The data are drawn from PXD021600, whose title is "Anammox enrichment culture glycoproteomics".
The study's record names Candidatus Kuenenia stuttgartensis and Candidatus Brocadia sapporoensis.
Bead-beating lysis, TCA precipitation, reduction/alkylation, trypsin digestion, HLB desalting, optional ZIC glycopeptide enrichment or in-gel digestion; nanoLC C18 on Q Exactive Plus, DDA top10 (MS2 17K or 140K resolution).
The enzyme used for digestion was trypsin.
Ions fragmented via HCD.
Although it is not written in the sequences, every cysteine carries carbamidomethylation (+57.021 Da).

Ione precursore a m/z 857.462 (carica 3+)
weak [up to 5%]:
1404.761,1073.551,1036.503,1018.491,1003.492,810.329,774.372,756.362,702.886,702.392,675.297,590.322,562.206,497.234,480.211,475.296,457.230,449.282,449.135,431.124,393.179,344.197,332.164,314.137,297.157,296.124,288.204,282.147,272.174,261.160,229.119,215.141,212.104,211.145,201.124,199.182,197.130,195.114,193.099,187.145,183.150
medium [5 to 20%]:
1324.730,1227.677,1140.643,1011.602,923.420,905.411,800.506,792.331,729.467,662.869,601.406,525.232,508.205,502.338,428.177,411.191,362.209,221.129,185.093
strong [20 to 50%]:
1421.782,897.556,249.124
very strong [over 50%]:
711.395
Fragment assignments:
183.150: IP-CO internal
185.093: PS internal
187.145: TI-CO internal
195.114: PP internal
197.130: TI-H2O internal
201.124: VT internal
211.145: IP internal
212.104: NP internal
215.141: TI internal
221.129: a(2)
229.119: ID internal
249.124: b(2)
261.160: FL internal
282.147: PPS internal
288.204: y(2)
296.124: PSE-H2O internal
297.157: PAQ internal
314.137: PSE internal
332.164: SMI internal
344.197: b(3)-H2O
362.209: b(3)
411.191: PPSE internal
428.177: PSEN internal
449.135: DDSM internal
449.282: y(8)^2
457.230: LIDD internal
475.296: b(4)
502.338: y(4)
525.232: PPSEN internal
590.322: b(5)
601.406: y(5)
662.869: y(12)^2
702.392: y(13)-H2O^2
702.886: y(13)-NH3^2
711.395: y(13)^2
729.467: y(6)
774.372: b(7)-H2O
800.506: y(7)
897.556: y(8)
905.411: b(8)-H2O
923.420: b(8)
1011.602: y(9)
1018.491: b(9)-H2O
1036.503: b(9)
1140.643: y(10)
1227.677: y(11)
1324.730: y(12)
1404.761: y(13)-NH3
1421.782: y(13)
Likeliest peptide: TFLIDDSMIIPPSENPAQVTIIR [0.99]
Modified residues: none | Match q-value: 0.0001 | Source protein: Aconitate hydratase A (acnA, Q1Q0V3) | Protein's organism: Kuenenia stuttgartiensis | Residues the ladder does not order: T1-F2, D6-M8, T20-I21, I22-R23